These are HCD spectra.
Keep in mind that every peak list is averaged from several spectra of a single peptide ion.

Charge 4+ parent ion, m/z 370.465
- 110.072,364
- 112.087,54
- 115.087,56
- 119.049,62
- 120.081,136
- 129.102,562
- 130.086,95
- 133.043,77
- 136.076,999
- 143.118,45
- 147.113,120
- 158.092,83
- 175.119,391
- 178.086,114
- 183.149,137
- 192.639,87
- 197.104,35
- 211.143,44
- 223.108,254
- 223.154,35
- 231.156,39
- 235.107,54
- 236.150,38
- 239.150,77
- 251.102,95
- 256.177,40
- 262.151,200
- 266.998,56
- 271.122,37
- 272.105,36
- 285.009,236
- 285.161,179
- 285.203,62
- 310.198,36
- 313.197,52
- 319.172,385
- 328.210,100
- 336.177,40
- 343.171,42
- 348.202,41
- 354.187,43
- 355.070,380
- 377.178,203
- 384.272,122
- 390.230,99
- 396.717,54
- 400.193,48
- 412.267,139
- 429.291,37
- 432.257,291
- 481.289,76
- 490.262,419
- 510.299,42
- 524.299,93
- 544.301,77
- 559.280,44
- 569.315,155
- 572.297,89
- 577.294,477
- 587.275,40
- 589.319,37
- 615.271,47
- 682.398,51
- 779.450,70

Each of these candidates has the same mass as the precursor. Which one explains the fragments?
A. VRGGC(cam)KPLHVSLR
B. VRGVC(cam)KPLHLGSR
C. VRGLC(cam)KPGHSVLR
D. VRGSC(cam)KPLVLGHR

Selected: B, VRGVC(cam)KPLHLGSR. Number of matched b and y ions: 3 for A, 14 for B, 3 for C and 3 for D.

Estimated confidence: 0.99
Peak identities: 175.119 -> y1; 262.151 -> y2; 319.172 -> y3; 432.257 -> y4; 569.315 -> y5; 285.161 -> y5 2+; 682.398 -> y6; 779.450 -> y7; 390.230 -> y7 2+; 256.177 -> b2; 313.197 -> b3; 412.267 -> b4; 572.297 -> b5; 524.299 -> b9 2+; 158.092 -> y1-NH3; 239.150 -> b2-NH3; 120.081 -> b2-NH3 2+; 285.203 -> a3; 384.272 -> a4; 544.301 -> a5; 348.202 -> int PLH; 110.072 -> imm. H; 112.087 -> imm. R-NH3; 133.043 -> imm. C(cam)